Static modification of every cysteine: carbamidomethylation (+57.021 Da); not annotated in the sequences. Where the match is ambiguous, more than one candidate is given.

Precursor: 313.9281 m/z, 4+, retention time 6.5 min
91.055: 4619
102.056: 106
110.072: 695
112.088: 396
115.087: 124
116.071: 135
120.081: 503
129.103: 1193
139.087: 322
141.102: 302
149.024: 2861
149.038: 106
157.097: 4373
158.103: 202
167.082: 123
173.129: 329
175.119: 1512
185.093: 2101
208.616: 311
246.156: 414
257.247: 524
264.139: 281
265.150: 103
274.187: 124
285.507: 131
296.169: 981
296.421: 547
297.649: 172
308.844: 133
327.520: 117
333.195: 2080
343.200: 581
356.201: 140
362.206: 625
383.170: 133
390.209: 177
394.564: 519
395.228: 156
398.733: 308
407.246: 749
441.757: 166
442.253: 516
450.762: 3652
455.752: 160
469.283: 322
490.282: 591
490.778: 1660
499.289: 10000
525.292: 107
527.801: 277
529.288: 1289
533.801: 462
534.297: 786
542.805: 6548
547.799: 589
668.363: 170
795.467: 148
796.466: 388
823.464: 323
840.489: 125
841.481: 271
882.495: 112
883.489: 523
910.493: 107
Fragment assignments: y_1 +R 175.119; y_2 +A 246.156; y_4 +PW 529.288; y_4^2 265.150; y_5^2 +R 343.200; y_6^2 +K 407.246; y_7^2 +S 450.762; y_8^2 +P 499.289; y_8^3 333.195; y_9^2 +S 542.805; y_9^3 362.206; y_10^4 +P 296.169; y_5-NH3 668.363; y_6-NH3 796.466; y_6-NH3^2 398.733; y_7-NH3 883.489; y_7-H2O^2 441.757; y_7-NH3^2 442.253; y_8-H2O^2 490.282; y_8-NH3^2 490.778; y_9-H2O^2 533.801; y_9-NH3^2 534.297; a_2 141.102; internal PS-CO 157.097; internal PS-H2O 167.082; internal PS 185.093; imm. R-NH3 112.088; internal PS-CO M+1 158.103; y_10^4 M+1 296.421
Match: APSPSKRPWAR (99%)
Elemental formula: C56H89N19O14
Error: -0.3 ppm
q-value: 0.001
Source protein: Prolyl hydroxylase EGLN2 (EGLN2, Q96KS0)
Position in protein: 128-138
Species: Homo sapiens

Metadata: The sample is from Homo sapiens. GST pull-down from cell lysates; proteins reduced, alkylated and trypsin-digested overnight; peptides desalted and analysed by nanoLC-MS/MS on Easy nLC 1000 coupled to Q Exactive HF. The sample: material: cell lysate GST pull-down; extract: GST affinity purification, tryptic peptides. The protein sample was treated with trypsin for digestion. Fragmentation by HCD.